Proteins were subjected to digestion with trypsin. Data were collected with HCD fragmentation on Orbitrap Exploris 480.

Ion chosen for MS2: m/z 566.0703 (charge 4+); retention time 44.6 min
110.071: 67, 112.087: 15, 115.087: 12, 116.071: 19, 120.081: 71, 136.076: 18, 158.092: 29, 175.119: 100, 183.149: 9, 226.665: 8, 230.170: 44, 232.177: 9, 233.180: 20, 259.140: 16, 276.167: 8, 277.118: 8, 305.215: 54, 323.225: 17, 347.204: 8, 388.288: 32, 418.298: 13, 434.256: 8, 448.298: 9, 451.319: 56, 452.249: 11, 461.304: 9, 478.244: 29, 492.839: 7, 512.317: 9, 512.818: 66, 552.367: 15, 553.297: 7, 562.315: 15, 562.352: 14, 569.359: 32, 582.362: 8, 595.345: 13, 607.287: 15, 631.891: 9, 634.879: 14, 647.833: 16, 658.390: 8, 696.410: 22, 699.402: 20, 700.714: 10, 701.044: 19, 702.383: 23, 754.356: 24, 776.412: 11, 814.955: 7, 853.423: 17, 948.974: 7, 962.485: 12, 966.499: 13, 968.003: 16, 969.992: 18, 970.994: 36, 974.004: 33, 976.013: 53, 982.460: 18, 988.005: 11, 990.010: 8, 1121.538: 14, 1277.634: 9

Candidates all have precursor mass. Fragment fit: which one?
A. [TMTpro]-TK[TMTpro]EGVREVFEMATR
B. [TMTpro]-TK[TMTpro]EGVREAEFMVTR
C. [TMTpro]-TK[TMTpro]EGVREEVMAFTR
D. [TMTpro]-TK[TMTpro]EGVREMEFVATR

Candidate A: [TMTpro]-TK[TMTpro]EGVREVFEMATR. b and y ions matched to peaks: 12 for A, 7 for B, 7 for C and 8 for D.

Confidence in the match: very strong, 99%
Peak assignments: 175.119 -> y1, 276.167 -> y2, 347.204 -> y3, 478.244 -> y4, 607.287 -> y5, 754.356 -> y6, 853.423 -> y7, 982.460 -> y8, 647.833 -> y11^2+, 512.818 -> b4^2+, 562.352 -> b5^2+, 595.345 -> b10^3+, 158.092 -> y1-NH3, 259.140 -> y2-NH3, 1121.538 -> y9-NH3, 1277.634 -> y11-NH3, 631.891 -> b6-NH3^2+, 696.410 -> b7-NH3^2+, 112.087 -> immonium R-NH3, 120.081 -> immonium F, 305.215 -> whole tag